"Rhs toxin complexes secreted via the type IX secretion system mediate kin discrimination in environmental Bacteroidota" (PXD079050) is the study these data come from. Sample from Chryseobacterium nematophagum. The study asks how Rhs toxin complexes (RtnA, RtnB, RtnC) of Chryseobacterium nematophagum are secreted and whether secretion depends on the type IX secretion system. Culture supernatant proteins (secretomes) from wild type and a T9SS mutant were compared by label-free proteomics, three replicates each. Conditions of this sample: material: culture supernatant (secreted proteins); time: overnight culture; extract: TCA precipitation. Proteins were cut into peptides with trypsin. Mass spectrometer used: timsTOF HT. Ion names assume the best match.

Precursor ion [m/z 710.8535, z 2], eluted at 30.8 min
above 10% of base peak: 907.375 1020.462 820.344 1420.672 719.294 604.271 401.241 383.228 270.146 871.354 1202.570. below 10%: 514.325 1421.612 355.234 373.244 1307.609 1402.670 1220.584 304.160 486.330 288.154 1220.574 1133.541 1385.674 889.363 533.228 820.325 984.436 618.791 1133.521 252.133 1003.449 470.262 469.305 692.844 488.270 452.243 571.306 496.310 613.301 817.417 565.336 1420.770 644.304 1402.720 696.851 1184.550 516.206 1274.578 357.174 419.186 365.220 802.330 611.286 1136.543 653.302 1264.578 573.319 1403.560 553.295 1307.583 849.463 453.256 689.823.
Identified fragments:
907.375 y8
1020.462 y9
820.344 y7
719.294 y6
604.271 y5
401.241 b4
383.228 b4-H2O
270.146 b3-H2O
1202.570 y11-H2O
514.325 b5
373.244 a4
1307.609 y12
304.160 y2
486.330 a5
288.154 b3
1220.574 y11
1133.541 y10
889.363 y8-H2O
533.228 y4
1003.449 y9-NH3
496.310 b5-H2O
817.417 b8
516.206 y4-NH3
419.186 y3
802.330 y7-H2O
Top hit: ISSILSTDANDER (0.99)
Modified residues: none | Chemical formula: C57H97N17O25 | Monoisotopic mass: 1419.6842 Da | Precursor error: +5.8 ppm | Cleavages seen: 11 of 12 | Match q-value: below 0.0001 | Measured neutral mass: 1419.692 Da